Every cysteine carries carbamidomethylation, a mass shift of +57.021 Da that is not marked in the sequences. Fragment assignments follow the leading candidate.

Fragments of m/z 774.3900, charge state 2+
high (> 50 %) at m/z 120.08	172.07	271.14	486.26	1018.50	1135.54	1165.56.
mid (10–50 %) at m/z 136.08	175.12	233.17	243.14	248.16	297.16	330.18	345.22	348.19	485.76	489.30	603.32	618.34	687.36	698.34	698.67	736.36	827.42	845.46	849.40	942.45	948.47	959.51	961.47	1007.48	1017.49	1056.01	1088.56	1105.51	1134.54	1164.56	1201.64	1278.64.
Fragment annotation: 120.08: Imm-F, 172.07: b2, 175.12: y1, 243.14: a3, 271.14: b3, 687.36: y5, 942.45: y7-H2O, 1017.49: y8, 1164.56: y9
Peptide: GNVLFGSWFEHVR
Reliability: confident, 99%
Modifications: none
Chemical formula: C73H102N20O18
Precursor error: -1.7 ppm
Matched intensity: 27%
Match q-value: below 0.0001
Residues the ladder does not order: G1-N2, G6-W8, F9-V12

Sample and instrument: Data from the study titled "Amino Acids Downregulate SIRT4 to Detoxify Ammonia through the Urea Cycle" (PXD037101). Organism of origin: Mus musculus. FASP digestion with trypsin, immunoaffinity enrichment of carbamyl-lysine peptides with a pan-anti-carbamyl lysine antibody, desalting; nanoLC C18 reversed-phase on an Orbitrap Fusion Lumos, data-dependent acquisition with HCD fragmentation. The sample: material: liver; extract: carbamyl-lysine peptide immunoenrichment. Digestion of the proteins employed trypsin. Which instrument and fragmentation? Orbitrap Fusion Lumos and HCD.